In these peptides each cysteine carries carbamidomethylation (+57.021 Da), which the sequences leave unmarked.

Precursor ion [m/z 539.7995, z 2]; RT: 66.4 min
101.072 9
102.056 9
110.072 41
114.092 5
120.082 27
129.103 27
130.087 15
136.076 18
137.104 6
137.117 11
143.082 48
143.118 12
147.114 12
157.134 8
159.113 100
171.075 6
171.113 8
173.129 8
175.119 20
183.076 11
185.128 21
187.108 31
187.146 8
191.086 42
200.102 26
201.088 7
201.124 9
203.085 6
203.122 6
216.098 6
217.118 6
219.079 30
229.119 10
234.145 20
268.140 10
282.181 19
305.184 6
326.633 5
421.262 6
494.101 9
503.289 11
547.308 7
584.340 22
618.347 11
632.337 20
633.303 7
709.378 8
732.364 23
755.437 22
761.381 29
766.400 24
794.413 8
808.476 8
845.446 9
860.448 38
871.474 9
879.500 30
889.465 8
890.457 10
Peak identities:
mz,ion
147.114,y1+
234.145,y2+
845.446,b7+
129.103,y1-H2O+
130.087,y1-NH3+
217.118,y2-NH3+
102.056,E immonium
120.082,F immonium
Ranked matches:
* FAVQ[+0.9840]ELRSK	0.50
* ARFEEVLSK	0.25
Observed mass: 1077.584 Da

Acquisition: Species sampled: Homo sapiens. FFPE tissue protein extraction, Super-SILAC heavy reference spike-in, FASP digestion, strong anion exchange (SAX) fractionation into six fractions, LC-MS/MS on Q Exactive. Recorded for this sample: material: prostate tissue (FFPE radical prostatectomy); extract: whole cell protein extract, SAX fractionated; method: Super-SILAC spike-in reference, Q Exactive. The fragmentation method was HCD.